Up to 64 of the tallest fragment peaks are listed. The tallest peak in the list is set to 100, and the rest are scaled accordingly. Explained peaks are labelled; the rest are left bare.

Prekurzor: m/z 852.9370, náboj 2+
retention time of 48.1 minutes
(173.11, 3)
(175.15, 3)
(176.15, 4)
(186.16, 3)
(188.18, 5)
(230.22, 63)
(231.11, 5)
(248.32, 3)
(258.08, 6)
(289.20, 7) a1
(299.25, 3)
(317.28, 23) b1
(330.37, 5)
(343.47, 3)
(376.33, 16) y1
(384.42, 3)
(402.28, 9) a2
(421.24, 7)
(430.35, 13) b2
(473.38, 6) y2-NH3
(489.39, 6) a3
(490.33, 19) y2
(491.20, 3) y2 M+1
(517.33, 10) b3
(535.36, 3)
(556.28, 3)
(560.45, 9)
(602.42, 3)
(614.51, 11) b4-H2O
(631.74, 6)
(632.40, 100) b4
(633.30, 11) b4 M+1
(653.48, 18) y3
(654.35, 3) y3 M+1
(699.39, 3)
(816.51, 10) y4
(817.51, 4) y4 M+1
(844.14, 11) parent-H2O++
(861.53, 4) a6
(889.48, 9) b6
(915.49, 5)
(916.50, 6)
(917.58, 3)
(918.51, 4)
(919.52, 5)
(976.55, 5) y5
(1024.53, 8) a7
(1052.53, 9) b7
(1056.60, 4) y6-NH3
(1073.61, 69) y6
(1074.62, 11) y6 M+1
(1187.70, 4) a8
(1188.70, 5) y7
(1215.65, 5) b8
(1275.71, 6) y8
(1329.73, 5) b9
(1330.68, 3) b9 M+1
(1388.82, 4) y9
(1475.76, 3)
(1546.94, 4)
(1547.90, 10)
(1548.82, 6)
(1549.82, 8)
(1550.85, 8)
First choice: (+229.16)-SLSDPC(+57.02)YYNK(+229.16)
Reliability: secure
Modifications: a TMT 6/10/11-plex tag on the N-terminus, carbamidomethylation on C6 and a TMT 6/10/11-plex tag on K10; Calculated monoisotopic mass: 1703.8595 Da; Precursor mass error: -0.0 ppm; Explained intensity: 68%; Bonds covered: 9 of 9; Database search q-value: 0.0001; Protein match: Zinc finger MYM-type protein 3 (ZMYM3, Q14202); Protein positions: 552-561; Species: Homo sapiens; Neutral mass: 1703.859 Da; Order not shown by the fragments: none

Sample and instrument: The biological material was derived from Homo sapiens. The digestion used trypsin. Tandem mass spectra were obtained on Orbitrap Fusion by means of HCD fragmentation. Expect fragment mass errors of up to 0.5 m/z.